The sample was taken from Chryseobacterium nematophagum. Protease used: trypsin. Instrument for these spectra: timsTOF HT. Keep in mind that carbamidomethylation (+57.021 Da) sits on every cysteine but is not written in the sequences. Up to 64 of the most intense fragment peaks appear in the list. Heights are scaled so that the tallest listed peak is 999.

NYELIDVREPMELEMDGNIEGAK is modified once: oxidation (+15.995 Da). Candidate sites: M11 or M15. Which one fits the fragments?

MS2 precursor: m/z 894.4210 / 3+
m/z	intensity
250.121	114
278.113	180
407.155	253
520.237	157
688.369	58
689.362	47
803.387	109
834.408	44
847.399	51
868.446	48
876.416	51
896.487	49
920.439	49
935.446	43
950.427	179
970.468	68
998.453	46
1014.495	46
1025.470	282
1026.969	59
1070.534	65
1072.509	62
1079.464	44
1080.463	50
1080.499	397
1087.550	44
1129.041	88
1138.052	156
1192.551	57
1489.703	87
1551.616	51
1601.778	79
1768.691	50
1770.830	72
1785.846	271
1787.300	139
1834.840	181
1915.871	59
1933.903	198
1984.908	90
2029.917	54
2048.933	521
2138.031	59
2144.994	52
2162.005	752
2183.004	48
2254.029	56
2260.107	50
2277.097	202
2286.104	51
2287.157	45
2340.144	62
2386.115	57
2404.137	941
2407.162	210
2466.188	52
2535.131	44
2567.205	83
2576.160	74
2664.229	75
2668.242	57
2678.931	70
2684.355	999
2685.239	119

M15 fits y9+ at 950.427, y11+ at 1192.551 and b12+ at 1489.703; the alternative, M11, fails to. Modification site M15, peptide NYELIDVREPMELEM[Oxidation]DGNIEGAK.

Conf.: 0.99
Peak identities:
- 688.37: y7+
- 803.39: y8+
- 950.43: y9+
- 1079.46: y10+
- 1192.55: y11+
- 1834.84: y16+
- 1933.90: y17+
- 2048.93: y18+
- 2162.01: y19+
- 1138.05: y20++
- 2404.14: y21+
- 2567.21: y22+
- 278.11: b2+
- 407.16: b3+
- 520.24: b4+
- 1489.70: b12+
- 2535.13: b22+
- 1770.83: y16-CH4SO+
- 1915.87: y17-H2O+
- 2144.99: y19-NH3+
- 1072.51: y19-H2O++
- 1129.04: y20-H2O++
- 2340.14: y21-CH4SO+
- 2386.12: y21-H2O+
- 250.12: a2+
- 1080.46: y10+ M+1